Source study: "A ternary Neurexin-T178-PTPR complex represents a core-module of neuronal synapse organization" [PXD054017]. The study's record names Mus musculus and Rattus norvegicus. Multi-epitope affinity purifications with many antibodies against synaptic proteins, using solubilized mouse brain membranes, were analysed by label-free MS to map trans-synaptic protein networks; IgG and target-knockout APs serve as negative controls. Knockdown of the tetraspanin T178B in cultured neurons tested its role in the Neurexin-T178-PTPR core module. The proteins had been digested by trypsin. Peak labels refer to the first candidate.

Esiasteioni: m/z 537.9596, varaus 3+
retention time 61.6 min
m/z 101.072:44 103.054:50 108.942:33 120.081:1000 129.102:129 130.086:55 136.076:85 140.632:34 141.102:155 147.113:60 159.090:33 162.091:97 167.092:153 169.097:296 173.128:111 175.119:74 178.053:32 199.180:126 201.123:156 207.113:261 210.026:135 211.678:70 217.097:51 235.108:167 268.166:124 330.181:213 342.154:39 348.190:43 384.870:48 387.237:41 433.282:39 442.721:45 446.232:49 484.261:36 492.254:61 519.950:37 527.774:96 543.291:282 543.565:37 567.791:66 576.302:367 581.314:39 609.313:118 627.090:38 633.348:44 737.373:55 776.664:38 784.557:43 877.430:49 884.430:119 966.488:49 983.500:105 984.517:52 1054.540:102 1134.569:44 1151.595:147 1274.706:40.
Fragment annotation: 147.11 = y1+ +K, 446.23 = y4+ +GNQ, 543.29 = y5+ +P, 737.37 = y6+ +H[Carbamidomethyl], 884.43 = y7+ +F, 442.72 = y7++, 983.50 = y8+ +V, 492.25 = y8++, 1054.54 = y9+ +A, 527.77 = y9++, 1151.60 = y10+ +P, 576.30 = y10++, 235.11 = b2+ +FS, 348.19 = b3+ +I, 129.10 = y1-H2O+, 130.09 = y1-NH3+, 966.49 = y8-NH3+, 1134.57 = y10-NH3+, 567.79 = y10-NH3++, 217.10 = b2-H2O+, 330.18 = b3-H2O+, 207.11 = a2+, 141.10 = int PA-CO, 169.10 = int PA, 173.13 = int SI-CO, 201.12 = int SI, 268.17 = int PAV, 342.15 = int FH[Carbamidomethyl], 609.31 = int PAVFH[Carbamidomethyl], 101.07 = Imm-Q, 120.08 = Imm-F
Possible peptides:
#1 FSILPAVFH[Carbamidomethyl]PGNQK, probability 90%
PTMs: carbamidomethylation on H9
Molecular formula: C76H114N20O19
Calculated monoisotopic mass: 1610.8569 Da
Precursor mass error: +0.0 ppm
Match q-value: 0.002
Observed mass: 1610.857 Da